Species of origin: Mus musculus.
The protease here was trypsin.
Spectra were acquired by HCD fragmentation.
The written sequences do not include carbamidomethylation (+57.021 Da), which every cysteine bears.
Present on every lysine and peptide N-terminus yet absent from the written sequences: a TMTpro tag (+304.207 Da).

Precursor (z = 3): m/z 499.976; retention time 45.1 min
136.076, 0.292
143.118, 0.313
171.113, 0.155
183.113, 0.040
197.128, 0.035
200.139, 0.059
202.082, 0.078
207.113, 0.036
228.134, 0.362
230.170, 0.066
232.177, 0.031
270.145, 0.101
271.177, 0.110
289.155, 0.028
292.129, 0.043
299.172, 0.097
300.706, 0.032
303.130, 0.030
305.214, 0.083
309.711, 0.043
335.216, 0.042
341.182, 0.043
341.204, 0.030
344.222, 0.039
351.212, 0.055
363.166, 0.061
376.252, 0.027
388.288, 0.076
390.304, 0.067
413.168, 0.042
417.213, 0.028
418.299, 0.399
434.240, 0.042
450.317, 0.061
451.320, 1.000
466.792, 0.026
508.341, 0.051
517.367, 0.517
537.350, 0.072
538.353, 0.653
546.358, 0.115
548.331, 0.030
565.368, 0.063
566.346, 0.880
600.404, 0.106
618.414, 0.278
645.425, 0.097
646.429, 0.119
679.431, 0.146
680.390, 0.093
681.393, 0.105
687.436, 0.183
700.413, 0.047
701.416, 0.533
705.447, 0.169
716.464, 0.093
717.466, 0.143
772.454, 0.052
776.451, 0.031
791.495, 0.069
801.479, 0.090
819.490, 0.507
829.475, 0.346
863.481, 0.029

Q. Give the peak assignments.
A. 451.320 is y1 | 566.346 is y2 | 679.431 is y3 | 418.299 is b1 | 517.367 is b2 | 618.414 is b3 | 705.447 is b4 | 819.490 is b5 | 548.331 is y2-H2O | 776.451 is y4-NH3 | 863.481 is y5-NH3 | 600.404 is b3-H2O | 687.436 is b4-H2O | 801.479 is b5-H2O | 390.304 is a1 | 791.495 is a5 | 200.139 is int(NL-CO) | 202.082 is int(SN) | 228.134 is int(NL) | 303.130 is int(TSN) | 305.214 is whole tag

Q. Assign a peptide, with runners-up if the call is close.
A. IVTSNLDK
Confidence: 0.99

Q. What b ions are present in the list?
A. b1, b2, b3, b4 and b5.

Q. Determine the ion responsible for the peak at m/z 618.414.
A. That peak, m/z 618.414, is b3: the first 3 residues (IVT), charge 1+.

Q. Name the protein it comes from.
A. Transmembrane protein 214 (Tmem214, Q8BM55), residues 233 to 240.

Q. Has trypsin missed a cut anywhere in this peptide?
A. No, none.